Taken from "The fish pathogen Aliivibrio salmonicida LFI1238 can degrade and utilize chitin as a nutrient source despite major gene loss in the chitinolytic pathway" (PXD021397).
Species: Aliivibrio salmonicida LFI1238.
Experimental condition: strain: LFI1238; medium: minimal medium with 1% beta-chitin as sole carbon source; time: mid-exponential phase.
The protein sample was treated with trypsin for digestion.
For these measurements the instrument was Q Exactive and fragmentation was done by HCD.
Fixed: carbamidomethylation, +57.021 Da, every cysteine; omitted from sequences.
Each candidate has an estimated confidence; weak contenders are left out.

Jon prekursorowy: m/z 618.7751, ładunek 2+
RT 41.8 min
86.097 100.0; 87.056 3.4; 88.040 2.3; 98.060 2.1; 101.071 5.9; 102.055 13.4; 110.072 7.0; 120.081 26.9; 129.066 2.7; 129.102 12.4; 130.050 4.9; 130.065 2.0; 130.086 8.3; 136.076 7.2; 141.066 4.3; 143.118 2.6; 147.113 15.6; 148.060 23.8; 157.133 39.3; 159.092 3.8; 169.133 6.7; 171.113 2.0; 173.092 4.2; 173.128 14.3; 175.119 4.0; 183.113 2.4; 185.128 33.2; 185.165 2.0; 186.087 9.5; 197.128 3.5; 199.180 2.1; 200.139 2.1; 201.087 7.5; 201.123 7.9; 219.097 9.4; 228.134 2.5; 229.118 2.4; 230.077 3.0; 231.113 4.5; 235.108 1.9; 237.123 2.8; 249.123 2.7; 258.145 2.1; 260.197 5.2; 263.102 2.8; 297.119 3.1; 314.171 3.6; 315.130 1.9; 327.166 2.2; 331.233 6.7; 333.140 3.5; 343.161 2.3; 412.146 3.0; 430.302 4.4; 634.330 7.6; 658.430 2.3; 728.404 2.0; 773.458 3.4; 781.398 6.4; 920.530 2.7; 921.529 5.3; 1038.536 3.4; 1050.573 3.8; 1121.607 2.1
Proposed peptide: EGQDLDFVGGAE, 0.90
PTMs: none
Chemical formula: C52H77N13O22
Monoisotopic mass: 1235.5306 Da
Precursor error: +4.1 ppm
Intensity explained: 43%
Source protein: Large ribosomal subunit protein uL23 (rplW, B6EPS7)
Residues: 89-100
Species: Aliivibrio salmonicida
Residues the ladder does not order: E1-Q3, D4-V8
Peak assignments:
86.097 → immonium L/I
88.040 → immonium D
101.071 → immonium Q
102.055 → a1
120.081 → immonium F
130.050 → y1-H2O
148.060 → y1
186.087 → internal-GGA
201.087 → y2-H2O
219.097 → y2
297.119 → b3-H2O
315.130 → b3
333.140 → y4
412.146 → b4-H2O